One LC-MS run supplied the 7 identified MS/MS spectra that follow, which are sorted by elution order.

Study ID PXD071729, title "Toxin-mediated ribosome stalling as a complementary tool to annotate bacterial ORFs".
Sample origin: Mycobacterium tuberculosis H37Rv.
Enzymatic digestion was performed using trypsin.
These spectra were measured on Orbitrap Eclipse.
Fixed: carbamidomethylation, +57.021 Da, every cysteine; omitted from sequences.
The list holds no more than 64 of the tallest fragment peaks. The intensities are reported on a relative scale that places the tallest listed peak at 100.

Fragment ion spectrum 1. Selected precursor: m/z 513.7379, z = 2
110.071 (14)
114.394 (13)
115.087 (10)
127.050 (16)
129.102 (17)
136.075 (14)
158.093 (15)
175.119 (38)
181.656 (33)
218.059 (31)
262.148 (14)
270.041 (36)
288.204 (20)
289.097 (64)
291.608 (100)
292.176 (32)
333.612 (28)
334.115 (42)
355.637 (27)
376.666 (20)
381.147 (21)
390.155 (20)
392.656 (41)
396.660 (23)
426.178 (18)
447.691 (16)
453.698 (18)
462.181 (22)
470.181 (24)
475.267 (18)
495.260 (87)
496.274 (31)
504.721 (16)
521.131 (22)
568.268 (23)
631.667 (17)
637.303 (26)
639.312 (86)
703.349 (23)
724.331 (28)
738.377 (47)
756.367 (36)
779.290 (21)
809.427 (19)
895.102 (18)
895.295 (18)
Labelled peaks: 568.268 = y5, 639.312 = y6, 738.377 = y7, 809.427 = y8, 218.059 = b2, 289.097 = b3, 129.102 = y1-H2O, 136.075 = imm. Y
Candidates, best first: {"CGAVAYNGSK": 0.90}
Theoretical neutral mass: 1025.4600 Da
Share of listed intensity explained: 23%
Protein match: Uncharacterized protein Rv1813c (Rv1813c, P9WLS1)
Protein positions: 103-112

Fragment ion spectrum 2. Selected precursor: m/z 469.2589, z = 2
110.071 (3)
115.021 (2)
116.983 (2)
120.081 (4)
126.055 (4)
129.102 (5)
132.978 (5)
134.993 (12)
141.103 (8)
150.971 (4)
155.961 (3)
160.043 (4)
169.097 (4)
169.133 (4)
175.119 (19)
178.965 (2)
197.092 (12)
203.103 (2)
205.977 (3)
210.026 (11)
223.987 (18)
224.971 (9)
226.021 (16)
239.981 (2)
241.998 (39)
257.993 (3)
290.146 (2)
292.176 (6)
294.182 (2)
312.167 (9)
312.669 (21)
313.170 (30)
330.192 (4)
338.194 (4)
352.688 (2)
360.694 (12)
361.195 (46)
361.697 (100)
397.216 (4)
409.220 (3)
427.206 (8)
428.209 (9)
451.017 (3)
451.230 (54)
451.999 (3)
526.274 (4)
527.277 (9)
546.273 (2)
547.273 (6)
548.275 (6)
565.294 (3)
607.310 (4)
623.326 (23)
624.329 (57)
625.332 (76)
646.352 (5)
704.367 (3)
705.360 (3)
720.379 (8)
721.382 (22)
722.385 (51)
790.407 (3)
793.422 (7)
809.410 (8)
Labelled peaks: 175.119 = y1, 646.352 = y5, 809.410 = y6
Candidates, best first: {"KYELQTR": 0.90}
Theoretical neutral mass: 936.5029 Da
Share of listed intensity explained: 4%
Protein match: histidine kinase (Rv3365c, Q93IG6)
Protein positions: 120-126

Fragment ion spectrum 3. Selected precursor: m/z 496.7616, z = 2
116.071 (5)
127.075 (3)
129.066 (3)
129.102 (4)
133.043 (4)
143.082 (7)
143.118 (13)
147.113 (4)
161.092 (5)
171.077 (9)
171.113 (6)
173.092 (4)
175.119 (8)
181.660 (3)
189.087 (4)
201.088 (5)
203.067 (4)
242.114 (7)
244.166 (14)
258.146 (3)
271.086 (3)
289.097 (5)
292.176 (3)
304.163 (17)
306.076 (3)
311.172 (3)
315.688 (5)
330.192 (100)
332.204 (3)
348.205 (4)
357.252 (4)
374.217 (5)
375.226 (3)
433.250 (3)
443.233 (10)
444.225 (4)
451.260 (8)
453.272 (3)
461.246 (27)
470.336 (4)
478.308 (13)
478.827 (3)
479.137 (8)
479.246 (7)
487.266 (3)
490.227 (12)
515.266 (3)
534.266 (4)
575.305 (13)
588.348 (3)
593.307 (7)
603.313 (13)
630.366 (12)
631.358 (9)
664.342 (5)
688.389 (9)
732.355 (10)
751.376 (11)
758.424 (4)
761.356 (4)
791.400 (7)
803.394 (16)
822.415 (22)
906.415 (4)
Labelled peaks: 175.119 = y1, 593.307 = y5, 664.342 = y6, 751.376 = y7, 822.415 = y8, 461.246 = y9++, 171.113 = b2, 311.172 = b4-H2O, 143.118 = a2
Candidates, best first: {"AVASAFEAAR": 0.99}
Theoretical neutral mass: 991.5087 Da
Share of listed intensity explained: 19%
Likely also present: STAELADER, charge 2, m/z 496.24; its peaks: 189.087 = b2, 304.163 = y2, 490.227 = y4, 603.313 = y5, 732.355 = y6, 803.394 = y7

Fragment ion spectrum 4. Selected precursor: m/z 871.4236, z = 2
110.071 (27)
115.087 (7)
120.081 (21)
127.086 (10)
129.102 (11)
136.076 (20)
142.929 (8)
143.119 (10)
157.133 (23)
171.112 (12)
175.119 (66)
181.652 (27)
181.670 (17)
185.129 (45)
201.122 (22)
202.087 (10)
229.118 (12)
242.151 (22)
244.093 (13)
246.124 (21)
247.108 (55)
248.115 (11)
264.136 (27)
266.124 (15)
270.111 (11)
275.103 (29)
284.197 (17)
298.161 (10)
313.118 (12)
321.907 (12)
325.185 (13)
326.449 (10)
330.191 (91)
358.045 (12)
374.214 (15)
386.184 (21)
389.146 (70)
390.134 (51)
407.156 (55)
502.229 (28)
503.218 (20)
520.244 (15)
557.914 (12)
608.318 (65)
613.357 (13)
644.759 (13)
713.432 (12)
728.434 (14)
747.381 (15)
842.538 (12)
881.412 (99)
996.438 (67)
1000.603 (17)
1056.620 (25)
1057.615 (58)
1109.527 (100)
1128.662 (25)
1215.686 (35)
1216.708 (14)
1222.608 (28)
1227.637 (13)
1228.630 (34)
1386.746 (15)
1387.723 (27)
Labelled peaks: 175.119 = y1, 608.318 = y5, 881.412 = y8, 996.438 = y9, 1109.527 = y10, 1222.608 = y11, 407.156 = b3, 520.244 = b4, 275.103 = b2-NH3, 389.146 = b3-H2O, 390.134 = b3-NH3, 502.229 = b4-H2O, 503.218 = b4-NH3, 264.136 = a2, 201.122 = int(DL-CO), 229.118 = int(DL), 120.081 = imm. F, 136.076 = imm. Y
Candidates, best first: {"QYDLILDGTDNFATR": 0.99}
Theoretical neutral mass: 1740.8319 Da
Share of listed intensity explained: 46%
Protein match: Probable adenylyltransferase/sulfurtransferase MoeZ (moeZ, P9WMN7)
Protein positions: 132-146

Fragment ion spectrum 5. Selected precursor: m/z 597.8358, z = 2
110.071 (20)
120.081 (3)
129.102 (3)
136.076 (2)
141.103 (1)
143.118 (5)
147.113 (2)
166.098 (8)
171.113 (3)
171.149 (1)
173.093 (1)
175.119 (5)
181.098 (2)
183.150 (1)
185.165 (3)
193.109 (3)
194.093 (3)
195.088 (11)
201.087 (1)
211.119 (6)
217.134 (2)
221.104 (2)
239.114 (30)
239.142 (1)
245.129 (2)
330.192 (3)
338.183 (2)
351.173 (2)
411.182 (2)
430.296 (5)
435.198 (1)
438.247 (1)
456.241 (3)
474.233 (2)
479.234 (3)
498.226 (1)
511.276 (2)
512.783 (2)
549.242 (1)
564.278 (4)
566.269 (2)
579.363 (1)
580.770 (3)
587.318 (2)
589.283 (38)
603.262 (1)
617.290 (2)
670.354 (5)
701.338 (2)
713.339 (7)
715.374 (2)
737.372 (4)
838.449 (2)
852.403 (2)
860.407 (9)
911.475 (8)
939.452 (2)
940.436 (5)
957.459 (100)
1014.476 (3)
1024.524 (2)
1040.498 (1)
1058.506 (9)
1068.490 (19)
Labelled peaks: 175.119 = y1, 338.183 = y2, 564.278 = y4, 701.338 = y5, 351.173 = y5++, 911.475 = y7, 456.241 = y7++, 512.783 = y8++, 171.113 = b2, 143.118 = a2, 110.071 = imm. H, 136.076 = imm. Y
Candidates, best first: {"VALPLHPEYR": 0.99}
Theoretical neutral mass: 1193.6557 Da
Share of listed intensity explained: 15%
Protein match: Probable respiratory nitrate reductase (Beta chain) NarH (narH, O06560)
Protein positions: 340-349
Likely also present: RPSTLDPAVDPEGAHAR, charge 3, m/z 596.97; its peaks: 511.276 = y5, 670.354 = b6, 737.372 = y7, 838.449 = b8, 852.403 = y8

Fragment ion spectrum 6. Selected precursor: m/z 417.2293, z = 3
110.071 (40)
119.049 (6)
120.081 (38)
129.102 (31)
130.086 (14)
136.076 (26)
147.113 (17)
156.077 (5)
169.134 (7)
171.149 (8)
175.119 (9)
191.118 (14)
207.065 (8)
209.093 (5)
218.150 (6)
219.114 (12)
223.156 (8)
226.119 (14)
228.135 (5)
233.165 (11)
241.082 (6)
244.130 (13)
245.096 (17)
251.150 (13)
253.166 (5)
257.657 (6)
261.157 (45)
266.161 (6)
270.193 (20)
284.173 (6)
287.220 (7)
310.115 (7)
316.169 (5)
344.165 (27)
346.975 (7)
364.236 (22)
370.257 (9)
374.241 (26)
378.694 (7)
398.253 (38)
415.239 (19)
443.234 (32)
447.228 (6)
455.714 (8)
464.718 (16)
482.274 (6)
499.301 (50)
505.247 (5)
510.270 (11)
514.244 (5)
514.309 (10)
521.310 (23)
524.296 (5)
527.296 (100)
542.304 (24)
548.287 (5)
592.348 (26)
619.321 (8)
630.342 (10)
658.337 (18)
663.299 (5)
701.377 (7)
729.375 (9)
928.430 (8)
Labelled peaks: 147.113 = y1, 261.157 = y2, 374.241 = y3, 521.310 = y4, 592.348 = y5, 270.193 = b2, 398.253 = b3, 527.296 = b4, 658.337 = b5, 729.375 = b6, 129.102 = y1-H2O, 130.086 = y1-NH3, 244.130 = y2-NH3, 253.166 = b2-NH3, 191.118 = b3-NH3++, 510.270 = b4-NH3, 370.257 = a3, 499.301 = a4, 630.342 = a5, 701.377 = a6, 219.114 = int(AF), 228.135 = int(LN), 120.081 = imm. F
Candidates, best first: {"RLQEMAFLNK": 0.99}
Theoretical neutral mass: 1248.6649 Da
Share of listed intensity explained: 55%
Protein match: DNA gyrase subunit B (gyrB, P9WG45)
Protein positions: 193-202
Likely also present: VPM(+15.99)VVVVGDHATYHK, charge 4, m/z 417.72; its peaks: 284.173 = y2, 344.165 = b3, 443.234 = b4, 542.304 = b5, 548.287 = y4, 619.321 = y5, 928.430 = y8

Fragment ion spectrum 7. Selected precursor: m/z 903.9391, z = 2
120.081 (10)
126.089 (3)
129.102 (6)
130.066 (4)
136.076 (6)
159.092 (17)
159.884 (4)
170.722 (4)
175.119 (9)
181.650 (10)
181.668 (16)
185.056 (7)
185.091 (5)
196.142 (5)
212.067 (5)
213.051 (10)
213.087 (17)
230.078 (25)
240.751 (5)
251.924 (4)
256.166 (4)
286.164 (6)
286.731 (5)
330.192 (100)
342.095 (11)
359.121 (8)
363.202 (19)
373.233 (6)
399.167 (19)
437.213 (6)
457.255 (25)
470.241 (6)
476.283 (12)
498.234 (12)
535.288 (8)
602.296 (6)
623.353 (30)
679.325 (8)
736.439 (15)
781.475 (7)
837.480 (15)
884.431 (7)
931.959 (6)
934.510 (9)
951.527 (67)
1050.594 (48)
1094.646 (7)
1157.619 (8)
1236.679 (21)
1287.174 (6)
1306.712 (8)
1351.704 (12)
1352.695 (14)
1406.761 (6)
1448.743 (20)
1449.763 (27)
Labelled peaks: 175.119 = y1, 363.202 = y3, 476.283 = y4, 623.353 = y5, 736.439 = y6, 837.480 = y7, 951.527 = y8, 1050.594 = y9, 1236.679 = y10, 1351.704 = y11, 1448.743 = y12, 230.078 = b2, 359.121 = b3, 934.510 = y8-NH3, 212.067 = b2-H2O, 213.051 = b2-NH3, 342.095 = b3-NH3, 185.091 = int(PD-CO), 213.087 = int(PD), 399.167 = int(PDW), 498.234 = int(PDWV), 120.081 = imm. F, 159.092 = imm. W
Candidates, best first: {"DNEPDWVNTIFLSTR": 0.99}
Theoretical neutral mass: 1805.8584 Da
Share of listed intensity explained: 54%
Protein match: Putative Rieske 2Fe-2S iron-sulfur protein Rv3818 (Rv3818, P9WH21)
Protein positions: 402-416